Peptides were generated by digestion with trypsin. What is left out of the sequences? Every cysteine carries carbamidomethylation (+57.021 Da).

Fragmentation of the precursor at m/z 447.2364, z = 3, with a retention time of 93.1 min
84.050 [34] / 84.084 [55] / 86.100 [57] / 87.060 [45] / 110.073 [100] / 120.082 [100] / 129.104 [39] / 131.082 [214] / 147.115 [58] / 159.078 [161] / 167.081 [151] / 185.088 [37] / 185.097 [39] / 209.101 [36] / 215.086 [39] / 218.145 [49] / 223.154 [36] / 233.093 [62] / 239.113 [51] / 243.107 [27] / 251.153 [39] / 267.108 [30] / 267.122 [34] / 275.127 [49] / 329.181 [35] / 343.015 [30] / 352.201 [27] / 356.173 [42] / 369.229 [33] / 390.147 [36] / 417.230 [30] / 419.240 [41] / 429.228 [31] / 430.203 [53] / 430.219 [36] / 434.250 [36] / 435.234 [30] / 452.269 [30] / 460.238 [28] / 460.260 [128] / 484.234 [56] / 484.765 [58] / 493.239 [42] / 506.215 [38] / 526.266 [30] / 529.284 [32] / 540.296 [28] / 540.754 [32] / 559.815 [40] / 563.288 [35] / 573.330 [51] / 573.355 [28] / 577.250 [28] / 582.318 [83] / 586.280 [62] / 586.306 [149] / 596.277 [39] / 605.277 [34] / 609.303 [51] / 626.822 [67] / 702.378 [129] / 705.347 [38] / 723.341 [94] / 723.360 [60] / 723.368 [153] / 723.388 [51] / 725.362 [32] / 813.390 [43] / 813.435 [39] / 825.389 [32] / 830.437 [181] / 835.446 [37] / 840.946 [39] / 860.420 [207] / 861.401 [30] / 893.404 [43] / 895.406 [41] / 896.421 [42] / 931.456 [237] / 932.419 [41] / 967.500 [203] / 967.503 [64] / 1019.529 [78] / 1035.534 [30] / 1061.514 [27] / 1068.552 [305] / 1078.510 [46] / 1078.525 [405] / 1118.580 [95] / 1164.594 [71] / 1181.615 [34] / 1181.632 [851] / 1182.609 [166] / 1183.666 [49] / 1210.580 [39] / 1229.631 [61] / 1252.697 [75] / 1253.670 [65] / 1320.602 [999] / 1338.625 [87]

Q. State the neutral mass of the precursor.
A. A neutral mass of 1338.687 Da follows from (m/z − 1.00728) × 3.

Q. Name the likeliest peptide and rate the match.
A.
1. SALTHQEINQAK	99%

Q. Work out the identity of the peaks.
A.
110.073: imm(H)
129.104: y1-H2O+
131.082: a2+
147.115: y1+
159.078: b2+
329.181: y3-NH3+
352.201: internal-LTH
460.260: y4+
526.266: y9-NH3++
573.330: y5+
582.318: y10-H2O++
702.378: y6+
830.437: y7+
967.500: y8+
1068.552: y9+
1164.594: y10-NH3+
1181.632: y10+